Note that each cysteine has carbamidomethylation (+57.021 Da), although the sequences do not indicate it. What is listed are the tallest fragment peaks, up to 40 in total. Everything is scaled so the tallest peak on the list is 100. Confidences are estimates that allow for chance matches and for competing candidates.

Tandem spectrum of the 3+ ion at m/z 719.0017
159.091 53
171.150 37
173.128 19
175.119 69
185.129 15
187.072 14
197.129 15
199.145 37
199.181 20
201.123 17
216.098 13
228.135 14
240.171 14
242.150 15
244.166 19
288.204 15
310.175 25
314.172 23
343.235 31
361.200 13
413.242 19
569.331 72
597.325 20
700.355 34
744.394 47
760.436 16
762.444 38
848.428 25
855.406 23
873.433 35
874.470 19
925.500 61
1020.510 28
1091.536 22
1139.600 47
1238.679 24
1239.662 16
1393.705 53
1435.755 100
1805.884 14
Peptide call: LAGM(+15.99)TGTADTEAFEFSSIYK
Confidence in the match: probable, 90%
Modified residues: oxidation on M4; Formula: C95H143N21O34S; Monoisotopic mass: 2153.9827 Da; Error: +0.3 ppm; Intensity explained: 17%; Cleavages seen: 8 of 19; From protein: Protein translocase subunit SecA (secA, A0A6S5JML9); Order not fixed by the main ion series: L1-A2, M4-E11, S16-I18, Y19-K20
Interpreted peaks: 310.175 is y2, 597.325 is y5, 744.394 is y6, 873.433 is y7, 1020.510 is y8, 1091.536 is y9, 185.129 is b2, 242.150 is b3

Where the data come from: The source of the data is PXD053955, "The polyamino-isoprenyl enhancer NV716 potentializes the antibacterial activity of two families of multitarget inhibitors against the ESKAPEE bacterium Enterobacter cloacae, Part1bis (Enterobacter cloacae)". The origin of the sample is Enterobacter cloacae. The sample: strain: ATCC 23355; material: cell lysate; extract: streptavidin enrichment of click-labelled proteins. Digest: trypsin. Instrument of acquisition: Q Exactive Plus. Fragment m/z values are singly charged equivalents where a charge could be assigned, and as recorded otherwise.